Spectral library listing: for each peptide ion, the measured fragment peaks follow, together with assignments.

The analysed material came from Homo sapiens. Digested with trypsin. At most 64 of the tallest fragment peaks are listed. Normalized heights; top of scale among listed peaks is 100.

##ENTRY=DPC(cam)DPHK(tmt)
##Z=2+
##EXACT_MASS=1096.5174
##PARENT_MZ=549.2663
m/z (Th)	Int.	Annotation
110.071	16	H immonium
115.087	5
133.043	18	C(cam) immonium
135.309	3
166.061	4
175.118	9
185.092	34	a_2
207.124	5	internal PH-CO
213.086	6	b_2
230.058	3
230.095	6	internal PC(cam)-CO
230.170	37	cleaved tag
235.119	17	internal PH
258.090	5	internal PC(cam)
262.163	5
264.098	5
276.064	6	internal C(cam)D
282.109	12
349.030	3
355.106	3	b_3-H2O
367.228	3
373.116	23	b_3
376.276	61	y_1
384.779	3
417.249	3
488.143	4	b_4
491.753	4	y_6++
513.334	77	y_2
523.313	4
608.897	3
610.297	4
610.387	100	y_3
681.355	4
751.741	3
$$$$
Match confidence: firm, 99%

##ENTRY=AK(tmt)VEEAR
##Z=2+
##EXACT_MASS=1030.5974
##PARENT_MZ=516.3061
m/z (Th)	Int.	Annotation
102.055	18	E immonium
102.707	11
110.071	24
112.086	13	R-NH3 immonium
135.692	12
136.087	16
158.092	24	y_1-NH3
174.885	13
175.118	95	y_1
201.458	12
213.391	11
222.925	11
230.170	63	cleaved tag
246.156	100	y_2
288.275	12
358.962	17
376.277	18
381.176	13
429.302	22	b_2
528.373	16	b_3
657.418	16	b_4
786.448	29	b_5
873.485	19
876.486	25
$$$$
Match confidence: good, 95%